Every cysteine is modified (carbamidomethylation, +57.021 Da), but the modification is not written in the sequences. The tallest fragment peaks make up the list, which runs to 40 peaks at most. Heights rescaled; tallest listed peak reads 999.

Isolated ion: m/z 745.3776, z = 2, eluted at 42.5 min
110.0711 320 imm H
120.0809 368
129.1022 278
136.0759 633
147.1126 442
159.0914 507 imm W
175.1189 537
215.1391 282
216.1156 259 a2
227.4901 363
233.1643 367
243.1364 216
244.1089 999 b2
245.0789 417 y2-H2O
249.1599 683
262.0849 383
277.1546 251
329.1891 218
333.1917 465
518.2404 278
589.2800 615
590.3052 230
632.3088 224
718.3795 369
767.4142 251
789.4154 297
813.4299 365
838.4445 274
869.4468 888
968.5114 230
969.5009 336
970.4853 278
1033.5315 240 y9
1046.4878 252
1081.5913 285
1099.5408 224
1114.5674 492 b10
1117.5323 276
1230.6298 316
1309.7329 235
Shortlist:
#1 GWVNPNHPVLLED - toss-up, 55%
#2 TCLPGFPGAPCAIK via the M+1 peak - long shot, 25%
More than one peptide fits the precursor and some of the fragments.
Observed mass: 1488.741 Da

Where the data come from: organism=Bos taurus. Recorded for this sample: strain: Holstein; material: rumen epithelium. Proteolysis was carried out with trypsin. Run on Q Exactive HF, fragmented with HCD.